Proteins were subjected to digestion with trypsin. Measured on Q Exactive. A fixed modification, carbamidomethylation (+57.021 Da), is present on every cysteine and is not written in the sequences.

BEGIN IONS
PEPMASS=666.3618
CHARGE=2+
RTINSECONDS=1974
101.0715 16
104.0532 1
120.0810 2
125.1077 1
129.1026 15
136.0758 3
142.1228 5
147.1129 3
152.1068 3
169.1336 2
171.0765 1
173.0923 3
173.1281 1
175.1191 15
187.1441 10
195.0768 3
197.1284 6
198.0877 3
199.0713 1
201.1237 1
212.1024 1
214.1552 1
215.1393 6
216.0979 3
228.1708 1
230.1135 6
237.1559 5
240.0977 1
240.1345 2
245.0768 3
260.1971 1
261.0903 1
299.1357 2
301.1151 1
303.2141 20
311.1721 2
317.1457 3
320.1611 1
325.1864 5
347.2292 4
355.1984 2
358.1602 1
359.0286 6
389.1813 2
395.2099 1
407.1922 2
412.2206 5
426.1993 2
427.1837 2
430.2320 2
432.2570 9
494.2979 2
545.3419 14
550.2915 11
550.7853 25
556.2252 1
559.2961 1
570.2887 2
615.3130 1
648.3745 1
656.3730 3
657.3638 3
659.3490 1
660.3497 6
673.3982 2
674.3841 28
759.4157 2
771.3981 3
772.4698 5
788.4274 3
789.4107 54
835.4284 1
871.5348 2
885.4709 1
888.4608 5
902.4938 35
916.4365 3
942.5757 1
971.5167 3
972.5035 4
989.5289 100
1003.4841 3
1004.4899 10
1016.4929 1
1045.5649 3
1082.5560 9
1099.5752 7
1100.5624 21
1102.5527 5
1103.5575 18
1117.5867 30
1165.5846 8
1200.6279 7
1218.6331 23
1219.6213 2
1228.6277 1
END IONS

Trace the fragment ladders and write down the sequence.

Precursor neutral mass is 1330.709 Da (m/z 666.3618, charge state 2+).

y-ion ladder, read starting at the C-terminus, from H2O plus a proton (19.018):
y1 175.1191: +156.1013 = R
y2 303.2141: +128.0950 = K
y3 432.2570: +129.0429 = E
y4 545.3419: +113.0849 = L/I
y5 674.3841: +129.0422 = E
y6 789.4107: +115.0266 = D
y7 902.4938: +113.0831 = L/I
y8 989.5289: +87.0351 = S
y9 1117.5867: +128.0578 = Q
y10 1218.6331: +101.0464 = T
MH+ minus the last y ion: 113.08 = L/I

Here is the b series, read from the N-terminus and starting from a proton (1.007):
b2 215.1393: +214.1320 = a gap that may be L/I + T (this step gives no order)
b4 430.2320: +215.0927 = a gap that may be N + T, or Q + S (this step gives no order)

The peptide matched here is LTQSLDEIEKR; its mass is calculated as 1330.709 Da. The mass differences alone cannot distinguish L from I.

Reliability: firm, 99%
Annotation:
101.0715 → immonium Q
173.1281 → int(SL-CO)
175.1191 → y1+
187.1441 → a2+
197.1284 → b2-H2O+
198.0877 → int(QS-H2O)
201.1237 → int(SL)
212.1024 → int(TQ-H2O)
215.1393 → b2+
216.0979 → int(QS)
230.1135 → int(TQ)
245.0768 → int(DE)
299.1357 → int(TQS-H2O)
303.2141 → y2+
317.1457 → int(TQS)
325.1864 → b3-H2O+
358.1602 → int(LDE)
395.2099 → y6++
412.2206 → b4-H2O+
430.2320 → b4+
432.2570 → y3+
545.3419 → y4+
550.2915 → y9-H2O++
550.7853 → y9-NH3++
559.2961 → y9++
656.3730 → y5-H2O+
657.3638 → parent-H2O++
674.3841 → y5+
771.3981 → y6-H2O+
789.4107 → y6+
885.4709 → y7-NH3+
902.4938 → y7+
971.5167 → y8-H2O+
972.5035 → y8-NH3+
989.5289 → y8+
1099.5752 → y9-H2O+
1100.5624 → y9-NH3+
1117.5867 → y9+
1200.6279 → y10-H2O+
1218.6331 → y10+